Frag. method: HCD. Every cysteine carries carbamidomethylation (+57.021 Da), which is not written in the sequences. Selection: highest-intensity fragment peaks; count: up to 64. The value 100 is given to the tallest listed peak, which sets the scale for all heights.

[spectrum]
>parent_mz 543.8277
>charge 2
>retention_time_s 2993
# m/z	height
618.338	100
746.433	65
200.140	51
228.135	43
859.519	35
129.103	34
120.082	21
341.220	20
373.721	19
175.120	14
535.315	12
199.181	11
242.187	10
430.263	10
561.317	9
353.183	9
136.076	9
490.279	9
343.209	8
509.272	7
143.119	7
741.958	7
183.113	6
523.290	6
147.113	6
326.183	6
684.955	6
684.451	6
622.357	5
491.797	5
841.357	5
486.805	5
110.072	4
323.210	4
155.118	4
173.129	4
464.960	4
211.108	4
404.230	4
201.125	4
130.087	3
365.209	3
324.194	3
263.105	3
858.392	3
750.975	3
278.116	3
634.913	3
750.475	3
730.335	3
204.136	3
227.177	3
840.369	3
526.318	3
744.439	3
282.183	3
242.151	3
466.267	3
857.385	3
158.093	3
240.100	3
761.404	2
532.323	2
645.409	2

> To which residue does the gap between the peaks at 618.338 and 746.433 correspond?
A difference of 128.095 is observed; it matches lysine (K), residue mass 128.095.

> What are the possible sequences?
NLLKGAFPAR
Match confidence: almost certain, 99%

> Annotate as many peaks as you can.
175.120: y1
343.209: y3
490.279: y4
561.317: y5
618.338: y6
746.433: y7
373.721: y7 2+
859.519: y8
430.263: y8 2+
486.805: y9 2+
228.135: b2
341.220: b3
744.439: b7
158.093: y1-NH3
326.183: y3-NH3
365.209: y7-NH3 2+
211.108: b2-NH3
323.210: b3-H2O
324.194: b3-NH3
200.140: a2
535.315: parent-NH3 2+
199.181: int LL-CO
227.177: int LL
242.187: int LK
404.230: int KGAF
120.082: Imm-F

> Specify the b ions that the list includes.
b2, b3 and b7.